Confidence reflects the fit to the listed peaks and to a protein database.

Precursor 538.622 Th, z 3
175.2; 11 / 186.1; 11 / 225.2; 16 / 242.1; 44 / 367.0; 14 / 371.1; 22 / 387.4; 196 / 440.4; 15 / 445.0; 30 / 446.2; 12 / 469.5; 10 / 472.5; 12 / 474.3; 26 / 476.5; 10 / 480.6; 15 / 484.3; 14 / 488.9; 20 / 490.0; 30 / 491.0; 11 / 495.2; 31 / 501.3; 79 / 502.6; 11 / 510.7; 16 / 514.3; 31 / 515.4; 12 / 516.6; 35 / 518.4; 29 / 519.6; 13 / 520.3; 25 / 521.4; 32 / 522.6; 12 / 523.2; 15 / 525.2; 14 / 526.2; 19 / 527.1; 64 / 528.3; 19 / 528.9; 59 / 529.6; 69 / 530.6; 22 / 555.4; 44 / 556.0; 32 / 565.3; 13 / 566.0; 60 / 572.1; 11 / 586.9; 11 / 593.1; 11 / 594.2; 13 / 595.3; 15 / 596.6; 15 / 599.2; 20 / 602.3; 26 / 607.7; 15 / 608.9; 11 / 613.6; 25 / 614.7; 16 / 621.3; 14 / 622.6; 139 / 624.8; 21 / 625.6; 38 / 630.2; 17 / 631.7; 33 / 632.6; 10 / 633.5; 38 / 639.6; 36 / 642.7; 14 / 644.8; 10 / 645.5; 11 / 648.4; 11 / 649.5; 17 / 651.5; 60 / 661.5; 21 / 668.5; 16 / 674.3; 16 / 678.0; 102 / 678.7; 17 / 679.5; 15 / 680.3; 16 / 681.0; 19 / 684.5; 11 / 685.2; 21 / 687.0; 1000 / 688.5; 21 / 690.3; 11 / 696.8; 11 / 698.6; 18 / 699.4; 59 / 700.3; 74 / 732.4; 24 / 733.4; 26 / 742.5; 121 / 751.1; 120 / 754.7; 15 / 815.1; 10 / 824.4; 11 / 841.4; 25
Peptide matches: {"IQELELDLRDVDR": "99%"}
Modifications: none
Chemical formula: C68H116N20O25
Share of listed intensity explained: 46%
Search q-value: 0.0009
Residues the ladder does not order: E5-D7, L8-R9, D10-R13
Fragment annotation: y6++ at 387.4 | y9++ at 566.0 | y10++ at 622.6 | y11++ at 687.0 | y12++ at 751.1 | b2 at 242.1 | b7 at 841.4 | b9++ at 556.0 | y11-H2O++ at 678.0

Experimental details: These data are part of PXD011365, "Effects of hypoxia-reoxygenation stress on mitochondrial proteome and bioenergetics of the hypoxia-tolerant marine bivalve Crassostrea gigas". Sample organism: Magallana gigas. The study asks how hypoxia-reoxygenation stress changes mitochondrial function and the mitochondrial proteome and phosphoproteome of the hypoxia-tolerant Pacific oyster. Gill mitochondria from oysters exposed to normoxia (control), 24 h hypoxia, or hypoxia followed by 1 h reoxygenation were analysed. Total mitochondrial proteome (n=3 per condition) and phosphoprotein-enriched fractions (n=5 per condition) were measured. Recorded for this sample: material: gill mitochondria. Peptides were generated by digestion with trypsin. Ions fragmented via CID. Fragment masses are of low resolution, good to about 0.5 m/z.